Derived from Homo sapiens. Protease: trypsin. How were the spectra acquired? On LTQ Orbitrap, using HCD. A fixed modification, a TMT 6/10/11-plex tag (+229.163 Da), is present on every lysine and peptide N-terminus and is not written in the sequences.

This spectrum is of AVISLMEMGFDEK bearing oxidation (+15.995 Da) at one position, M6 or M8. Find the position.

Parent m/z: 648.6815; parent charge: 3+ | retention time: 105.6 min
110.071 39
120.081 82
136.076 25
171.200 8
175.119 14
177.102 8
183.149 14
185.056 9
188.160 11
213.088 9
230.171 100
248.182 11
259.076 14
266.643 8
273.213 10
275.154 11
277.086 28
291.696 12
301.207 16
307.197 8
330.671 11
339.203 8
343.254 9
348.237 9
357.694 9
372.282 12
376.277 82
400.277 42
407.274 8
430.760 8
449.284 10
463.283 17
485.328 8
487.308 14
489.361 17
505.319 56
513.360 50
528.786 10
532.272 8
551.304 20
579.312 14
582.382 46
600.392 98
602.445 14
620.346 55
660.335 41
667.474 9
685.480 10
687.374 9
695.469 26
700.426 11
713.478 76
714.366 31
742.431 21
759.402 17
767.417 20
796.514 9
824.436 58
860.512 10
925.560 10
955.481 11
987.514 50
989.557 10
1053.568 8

Site = M6; peptide = AVISLM[Oxidation]EMGFDEK. M6 fits b6 at 860.512, y6 at 955.481 and b7 at 989.557; the alternative, M8, fails to.

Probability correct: 99%
Fragment matches:
whole tag: 230.17
b4: 600.39
F immonium: 120.08
y1: 376.28
b5: 713.48
y5: 824.44
y2: 505.32
y3: 620.35
b3: 513.36
b4-H2O: 582.38
b2: 400.28
M[Oxidation]E internal: 277.09
b5-H2O: 695.47
y4: 767.42
b1: 301.21
M[Oxidation]E-H2O internal: 259.08
y2-H2O: 487.31
a2: 372.28
y6: 955.48
b7-CH4SO: 925.56
a1: 273.21
a5: 685.48
b7: 989.56
b6: 860.51
b6-CH4SO: 796.51